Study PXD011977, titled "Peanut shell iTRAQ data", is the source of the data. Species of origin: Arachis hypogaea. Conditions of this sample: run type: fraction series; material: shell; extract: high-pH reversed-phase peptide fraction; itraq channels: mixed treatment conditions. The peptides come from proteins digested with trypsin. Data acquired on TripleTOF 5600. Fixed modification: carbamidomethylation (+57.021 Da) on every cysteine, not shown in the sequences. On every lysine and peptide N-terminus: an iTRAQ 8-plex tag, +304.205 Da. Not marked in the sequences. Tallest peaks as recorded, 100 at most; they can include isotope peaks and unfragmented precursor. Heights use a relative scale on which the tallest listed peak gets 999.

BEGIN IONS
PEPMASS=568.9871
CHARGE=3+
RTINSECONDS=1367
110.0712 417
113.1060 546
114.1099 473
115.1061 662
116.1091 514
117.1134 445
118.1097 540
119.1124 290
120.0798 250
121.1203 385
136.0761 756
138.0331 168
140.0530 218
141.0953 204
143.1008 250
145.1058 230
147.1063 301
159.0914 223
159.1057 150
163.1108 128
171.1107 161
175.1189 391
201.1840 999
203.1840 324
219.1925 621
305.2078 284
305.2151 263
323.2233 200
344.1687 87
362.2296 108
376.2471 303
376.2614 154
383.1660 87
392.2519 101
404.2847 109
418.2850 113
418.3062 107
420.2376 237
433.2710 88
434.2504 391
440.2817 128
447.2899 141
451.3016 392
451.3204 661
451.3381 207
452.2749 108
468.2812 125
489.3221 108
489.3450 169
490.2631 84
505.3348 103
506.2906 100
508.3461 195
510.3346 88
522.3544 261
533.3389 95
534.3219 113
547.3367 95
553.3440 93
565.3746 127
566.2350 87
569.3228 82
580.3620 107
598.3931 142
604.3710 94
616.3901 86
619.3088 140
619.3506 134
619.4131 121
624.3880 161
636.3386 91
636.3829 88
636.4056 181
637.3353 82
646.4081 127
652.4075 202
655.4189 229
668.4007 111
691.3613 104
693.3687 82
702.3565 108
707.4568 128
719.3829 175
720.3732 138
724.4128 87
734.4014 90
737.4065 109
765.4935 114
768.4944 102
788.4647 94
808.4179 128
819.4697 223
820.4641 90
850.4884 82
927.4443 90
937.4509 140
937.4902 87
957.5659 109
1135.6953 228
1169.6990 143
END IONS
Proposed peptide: EMATAELGFK
Estimated confidence: 0.90
Modifications: only the fixed ones; Elemental formula: C62[13C]14H125N17[15N]2O22S; Precursor error: +1.0 ppm; Share of listed intensity explained: 30%; Bonds covered: 7 of 9; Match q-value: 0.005; Measured neutral mass: 1703.939 Da
Marked peaks:
y1 +K: 451.3204
y2 +F: 598.3931
y3 +G: 655.4189
y4 +L: 768.4944
b1 +E: 434.2504
b3 +MA: 636.3386
b5 +TA: 808.4179
b6 +E: 937.4509
b4-H2O: 719.3829
cleaved tag: 305.2151
reporter ion: 113.1060
reporter ion: 114.1099
reporter ion: 115.1061
reporter ion: 116.1091
reporter ion: 117.1134
reporter ion: 118.1097
reporter ion: 119.1124
reporter ion: 121.1203